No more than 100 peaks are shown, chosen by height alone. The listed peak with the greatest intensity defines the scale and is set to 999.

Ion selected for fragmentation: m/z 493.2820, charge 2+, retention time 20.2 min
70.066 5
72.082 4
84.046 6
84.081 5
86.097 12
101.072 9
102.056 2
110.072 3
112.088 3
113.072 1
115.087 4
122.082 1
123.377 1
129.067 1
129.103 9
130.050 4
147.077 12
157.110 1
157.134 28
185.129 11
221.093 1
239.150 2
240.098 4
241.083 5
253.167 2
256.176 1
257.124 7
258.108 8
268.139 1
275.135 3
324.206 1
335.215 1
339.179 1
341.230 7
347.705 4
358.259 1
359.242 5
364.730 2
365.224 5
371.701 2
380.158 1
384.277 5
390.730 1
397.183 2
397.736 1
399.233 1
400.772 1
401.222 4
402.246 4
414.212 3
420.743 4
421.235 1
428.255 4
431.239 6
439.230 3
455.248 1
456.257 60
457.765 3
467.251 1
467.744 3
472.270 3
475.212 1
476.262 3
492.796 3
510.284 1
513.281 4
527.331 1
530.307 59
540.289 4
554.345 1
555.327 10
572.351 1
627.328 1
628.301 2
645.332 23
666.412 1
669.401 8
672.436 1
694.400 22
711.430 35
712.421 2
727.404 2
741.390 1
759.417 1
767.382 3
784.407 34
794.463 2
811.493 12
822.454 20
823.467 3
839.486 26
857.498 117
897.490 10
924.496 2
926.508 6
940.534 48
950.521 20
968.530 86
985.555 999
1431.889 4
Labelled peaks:
m/z 147.077: y1
m/z 275.135: y2
m/z 431.239: y3
m/z 530.307: y4
m/z 645.332: y5
m/z 401.222: y6++
m/z 457.765: y7++
m/z 185.129: b2
m/z 341.230: b3
m/z 456.257: b4
m/z 555.327: b5
m/z 711.430: b6
m/z 839.486: b7
m/z 129.067: y1-H2O
m/z 130.050: y1-NH3
m/z 257.124: y2-H2O
m/z 258.108: y2-NH3
m/z 414.212: y3-NH3
m/z 513.281: y4-NH3
m/z 627.328: y5-H2O
m/z 628.301: y5-NH3
m/z 784.407: y6-NH3
m/z 897.490: y7-NH3
m/z 324.206: b3-NH3
m/z 439.230: b4-NH3
m/z 694.400: b6-NH3
m/z 347.705: b6-NH3++
m/z 822.454: b7-NH3
m/z 157.134: a2
m/z 527.331: a5
m/z 811.493: a7
m/z 985.555: precursor
m/z 72.082: V immonium
m/z 84.046: Q-NH3 immonium
m/z 86.097: L/I immonium
m/z 101.072: Q immonium
m/z 112.088: R-NH3 immonium
Call: ALRDVRQQ (confidence 99%)
Precursor error: +3.0 ppm | Explained intensity: 78% | Cleavages seen: 7 of 7 | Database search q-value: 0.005 | Protein match: Vimentin (VIM, P08670) | Residues: 268-275 | Species: Homo sapiens | Measured neutral mass: 984.549 Da

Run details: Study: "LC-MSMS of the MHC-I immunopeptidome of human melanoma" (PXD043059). The sample was taken from Homo sapiens. Proteolytic digestion was not part of the sample preparation. Instrument used: orbitrap.